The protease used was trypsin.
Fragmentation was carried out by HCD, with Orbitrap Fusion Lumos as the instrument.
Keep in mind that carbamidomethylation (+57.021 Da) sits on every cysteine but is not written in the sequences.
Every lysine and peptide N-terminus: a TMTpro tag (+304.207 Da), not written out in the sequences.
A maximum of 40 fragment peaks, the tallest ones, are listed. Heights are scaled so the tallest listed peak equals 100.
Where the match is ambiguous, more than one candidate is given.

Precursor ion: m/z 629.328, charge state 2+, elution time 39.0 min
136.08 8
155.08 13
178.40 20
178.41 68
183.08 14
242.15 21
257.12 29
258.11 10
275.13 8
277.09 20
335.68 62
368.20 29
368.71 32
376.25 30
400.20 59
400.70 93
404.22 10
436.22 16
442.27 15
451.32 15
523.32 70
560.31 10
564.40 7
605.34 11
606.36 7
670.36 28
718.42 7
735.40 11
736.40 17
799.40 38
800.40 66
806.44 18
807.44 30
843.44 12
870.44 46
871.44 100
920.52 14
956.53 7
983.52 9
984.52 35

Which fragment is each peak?
- 275.13: y3 +QAG
- 376.25: b1 +A
- 523.32: b2 +F
- 670.36: b3 +M(ox)
- 799.40: b4 +E
- 870.44: b5 +A
- 983.52: b6 +L
- 257.12: y3-18
- 258.11: y3-17
- 606.36: b3-64
- 735.40: b4-64
- 806.44: b5-64

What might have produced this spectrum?
* AFM(ox)EALQAG, firm, 99%

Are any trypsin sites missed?
None present.

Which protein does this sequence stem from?
Heat shock protein HSP 90-alpha A2 (HSP90AA2P, Q14568), residues 117 to 125 (shared; other genes: 2).

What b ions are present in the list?
b1, b2, b3, b4, b5 and b6.